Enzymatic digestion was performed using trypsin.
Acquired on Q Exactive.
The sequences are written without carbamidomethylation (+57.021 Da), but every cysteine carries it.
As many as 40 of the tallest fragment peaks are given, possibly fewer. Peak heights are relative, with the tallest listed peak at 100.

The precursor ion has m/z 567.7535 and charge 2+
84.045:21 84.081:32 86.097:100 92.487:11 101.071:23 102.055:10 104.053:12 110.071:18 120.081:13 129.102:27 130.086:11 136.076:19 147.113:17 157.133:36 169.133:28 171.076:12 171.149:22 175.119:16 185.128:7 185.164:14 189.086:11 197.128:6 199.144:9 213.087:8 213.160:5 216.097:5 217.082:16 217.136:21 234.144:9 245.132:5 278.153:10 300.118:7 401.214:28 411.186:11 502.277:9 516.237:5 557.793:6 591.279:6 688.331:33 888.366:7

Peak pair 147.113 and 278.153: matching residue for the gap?
Gap of 131.040 observed, consistent with residue mass 131.040 for methionine (M).

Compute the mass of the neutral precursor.
1133.492 Da [(m/z − 1.00728) × 2].

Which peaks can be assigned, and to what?
147.11 → y(1) +K
278.15 → y(2) +M
591.28 → y(5) +PTD
688.33 → y(6) +P
217.08 → b(2) +TD
129.10 → y(1)-18
130.09 → y(1)-17
300.12 → b(3)-18
189.09 → a(2)
84.05 → Imm-E-18
84.08 → Imm-K-17
102.06 → Imm-E
104.05 → Imm-M

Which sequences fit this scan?
TDTEPPTDMK
Reliability: 99%